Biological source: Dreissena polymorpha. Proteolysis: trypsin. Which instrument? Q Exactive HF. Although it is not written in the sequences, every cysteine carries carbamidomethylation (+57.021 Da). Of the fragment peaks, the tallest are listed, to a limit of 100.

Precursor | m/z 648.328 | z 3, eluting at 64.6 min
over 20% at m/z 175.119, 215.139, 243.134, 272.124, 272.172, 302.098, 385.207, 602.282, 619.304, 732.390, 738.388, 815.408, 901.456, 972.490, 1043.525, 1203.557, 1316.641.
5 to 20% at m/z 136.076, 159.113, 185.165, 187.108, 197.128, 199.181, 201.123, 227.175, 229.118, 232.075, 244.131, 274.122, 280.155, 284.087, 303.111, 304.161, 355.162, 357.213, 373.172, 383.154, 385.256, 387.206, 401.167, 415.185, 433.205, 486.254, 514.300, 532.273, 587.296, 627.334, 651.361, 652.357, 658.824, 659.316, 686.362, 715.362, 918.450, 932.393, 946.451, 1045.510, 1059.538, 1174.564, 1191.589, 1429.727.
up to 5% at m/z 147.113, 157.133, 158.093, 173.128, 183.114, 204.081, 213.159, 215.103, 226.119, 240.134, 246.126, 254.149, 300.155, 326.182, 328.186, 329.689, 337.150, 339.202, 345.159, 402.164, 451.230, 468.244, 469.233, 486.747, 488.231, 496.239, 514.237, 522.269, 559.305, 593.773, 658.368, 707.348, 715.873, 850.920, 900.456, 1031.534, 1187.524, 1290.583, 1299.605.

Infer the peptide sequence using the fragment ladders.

Given a precursor m/z of 648.328 and a charge of 3+, the neutral mass equals 1941.962 Da.

Take water plus a proton (19.018) as the start and read the y series from the C-terminus:
y1 175.119: +156.101 = R
y2 272.172: +97.053 = P
y3 385.256: +113.084 = L/I
y4 514.300: +129.044 = E
y5 651.361: +137.061 = H
y6 738.388: +87.027 = S
y7 901.456: +163.068 = Y
y8 972.490: +71.034 = A
y9 1043.525: +71.035 = A
y10 1203.557: +160.032 = C(+57.02)
y11 1316.641: +113.084 = L/I
y12 1429.727: +113.086 = L/I
From the final y ion to the whole peptide (MH+): 513.24 = an unresolved gap

b series, reading in from the N-terminus, initial value a proton (1.007):
b2 243.134: +242.127 = perhaps E + L/I, or K + N (order unknown)
b3 300.155: +57.021 = G
b4 415.185: +115.030 = D
b6 627.334: +212.149 = perhaps L/I + V (order unknown)
b8 900.456: +273.122 = perhaps C(+57.02) + L/I, or S + W (order unknown)

From b 415.185, y 1429.727 and the neutral mass: 99.06 = V

Together the steps give <gap 242.127>GDVLLCAAYSHELPR, with each open stretch written as its mass. Each L may be isoleucine.

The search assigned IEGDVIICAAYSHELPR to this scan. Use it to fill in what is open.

242.127 Da is IE, whose residues add up to 242.127.
The whole peptide comes to 1941.962 Da, against 1941.962 measured.

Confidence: confident, 99%
Peak identities: 175.119 y1, 272.172 y2, 385.256 y3, 514.300 y4, 651.361 y5, 326.182 y5^2+, 738.388 y6, 901.456 y7, 451.230 y7^2+, 972.490 y8, 486.747 y8^2+, 1043.525 y9, 522.269 y9^2+, 1203.557 y10, 602.282 y10^2+, 1316.641 y11, 658.824 y11^2+, 1429.727 y12, 715.362 y12^2+, 850.920 y15^2+, 243.134 b2, 300.155 b3, 415.185 b4, 627.334 b6, 900.456 b8, 158.093 y1-NH3, 593.773 y10-NH3^2+, 1299.605 y11-NH3, 496.239 b5-H2O, 215.139 a2, 185.165 internal-VI-CO, 187.108 internal-DV-CO, 199.181 internal-II-CO, 204.081 internal-CA-CO, 213.159 internal-VI, 215.103 internal-DV, 227.175 internal-II, 232.075 internal-CA, 246.126 internal-IC-CO, 272.124 internal-GDV, 274.122 internal-IC, 284.087 internal-EGD-H2O, 302.098 internal-EGD, 303.111 internal-CAA, 328.186 internal-DVI, 345.159 internal-ICA, 385.207 internal-GDVI, 387.206 internal-IIC, 401.167 internal-EGDV, 136.076 immonium Y